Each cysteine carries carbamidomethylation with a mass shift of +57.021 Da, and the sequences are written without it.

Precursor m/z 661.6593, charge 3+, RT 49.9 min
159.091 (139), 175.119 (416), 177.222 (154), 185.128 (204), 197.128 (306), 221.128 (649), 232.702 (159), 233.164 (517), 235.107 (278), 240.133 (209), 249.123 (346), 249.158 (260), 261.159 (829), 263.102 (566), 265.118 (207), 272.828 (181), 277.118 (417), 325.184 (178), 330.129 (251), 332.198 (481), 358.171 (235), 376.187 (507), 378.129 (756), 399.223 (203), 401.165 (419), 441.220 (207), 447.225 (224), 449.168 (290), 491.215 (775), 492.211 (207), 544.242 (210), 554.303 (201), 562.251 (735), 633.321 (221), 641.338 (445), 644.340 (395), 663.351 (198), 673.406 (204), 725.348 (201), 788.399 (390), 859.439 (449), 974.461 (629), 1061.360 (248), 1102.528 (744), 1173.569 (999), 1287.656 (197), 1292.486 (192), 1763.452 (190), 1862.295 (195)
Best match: GVTFEYLAQDAFSLHER
Posterior probability: 99%
Also possible: n/a
Formula: C90H131N23O28
Theoretical neutral mass: 1981.9534 Da
Precursor mass error: +1.4 ppm
Intensity explained: 28%
Backbone bonds with an ion: 10 of 16
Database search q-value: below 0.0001
Protein match: Glutamate synthase [NADH] (GLT1, Q12680)
Position in protein: 824-840
Residues the ladder does not order: G1-E5, Y6-L7, H15-E16
Annotation:
175.119 → y1
240.133 → b3-H2O
441.220 → y3
554.303 → y4
641.338 → y5
725.348 → y12++
788.399 → y6
859.439 → y7
974.461 → y8
1102.528 → y9
1173.569 → y10

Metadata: The biological source of the sample is Saccharomyces cerevisiae. The study asks when and how the nonsense-mediated mRNA decay factors Upf1, Upf2 and Upf3 associate with ribosomes in yeast. FLAG-tagged wild-type and mutant Upf proteins were immunopurified with their bound ribosomes, and the input and immunopurified ribosome fractions were analysed by mass spectrometry. Biological triplicates of each strain were measured in technical triplicate. The enzyme used for digestion was trypsin.